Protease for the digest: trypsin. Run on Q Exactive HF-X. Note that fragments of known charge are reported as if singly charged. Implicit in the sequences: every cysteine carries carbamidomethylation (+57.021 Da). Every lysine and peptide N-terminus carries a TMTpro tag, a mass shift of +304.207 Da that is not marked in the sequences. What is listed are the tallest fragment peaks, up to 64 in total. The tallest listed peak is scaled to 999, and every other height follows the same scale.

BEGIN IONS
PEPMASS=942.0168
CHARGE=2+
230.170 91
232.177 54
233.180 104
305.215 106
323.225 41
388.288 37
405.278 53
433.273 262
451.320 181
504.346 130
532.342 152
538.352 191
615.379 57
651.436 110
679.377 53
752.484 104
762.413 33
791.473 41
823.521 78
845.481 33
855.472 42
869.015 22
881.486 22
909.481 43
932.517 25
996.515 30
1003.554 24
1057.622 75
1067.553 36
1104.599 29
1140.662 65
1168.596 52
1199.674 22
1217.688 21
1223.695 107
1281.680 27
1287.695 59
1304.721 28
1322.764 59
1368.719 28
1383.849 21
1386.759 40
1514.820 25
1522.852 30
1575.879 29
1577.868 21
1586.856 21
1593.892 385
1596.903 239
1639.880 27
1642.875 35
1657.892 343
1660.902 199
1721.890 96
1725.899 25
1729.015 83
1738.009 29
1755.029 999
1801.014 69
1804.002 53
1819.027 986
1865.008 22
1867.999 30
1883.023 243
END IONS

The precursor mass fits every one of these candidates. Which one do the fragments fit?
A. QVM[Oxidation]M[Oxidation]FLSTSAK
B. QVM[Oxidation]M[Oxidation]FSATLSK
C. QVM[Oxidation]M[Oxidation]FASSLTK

The answer is B. In terms of matched b and y ions, the counts are 5 for A, 9 for B and 6 for C.

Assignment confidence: very strong, 99%
Peak labels:
305.215: tag ion
405.278: a(1)
433.273: b(1)
451.320: y(1)
504.346: a(2)
532.342: b(2)
538.352: y(2)
615.379: b(3)-CH4SO
651.436: y(3)
679.377: b(3)
752.484: y(4)
762.413: b(4)-CH4SO
823.521: y(5)
909.481: b(5)-CH4SO
996.515: b(6)-CH4SO
1057.622: y(7)
1067.553: b(7)-CH4SO
1140.662: y(8)-CH4SO
1168.596: b(8)-CH4SO
1281.680: b(9)-CH4SO
1287.695: y(9)-CH4SO
1368.719: b(10)-CH4SO
1386.759: y(10)-CH4SO
1883.023: precursor